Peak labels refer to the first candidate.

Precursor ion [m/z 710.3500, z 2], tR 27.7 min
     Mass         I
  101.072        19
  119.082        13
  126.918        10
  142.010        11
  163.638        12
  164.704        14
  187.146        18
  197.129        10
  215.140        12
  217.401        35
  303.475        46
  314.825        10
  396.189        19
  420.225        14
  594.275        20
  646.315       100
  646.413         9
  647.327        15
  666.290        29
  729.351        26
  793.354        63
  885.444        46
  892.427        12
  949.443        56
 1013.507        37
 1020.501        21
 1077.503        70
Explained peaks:
101.072  Imm-Q
187.146  a(2)
197.129  b(2)-H2O
215.140  b(2)
420.225  y(4)
594.275  y(12)-H2O(2+)
646.315  y(6)
729.351  y(7)-CH4SO
793.354  y(7)
885.444  y(9)-CH4SO
892.427  y(8)
949.443  y(9)
1013.507  y(11)-CH4SO
1077.503  y(11)
Candidate peptides:
- LTQGAGVM[Oxidation]PEGTSR (99%)
PTMs: oxidation on M8 | Mass error: +2.2 ppm | Explained intensity: 67% | Backbone bonds with an ion: 7 of 13 | Protein match: Alcohol dehydrogenase class-3 (Fdh, P46415) | Location: 119-132

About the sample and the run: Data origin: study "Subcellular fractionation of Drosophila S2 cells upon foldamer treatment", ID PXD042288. The sample derives from Drosophila melanogaster. Sample details: material: cultured cells; medium: Schneider's Drosophila medium; time: 48 h. Protease: trypsin. Acquisition: HCD on Q Exactive HF.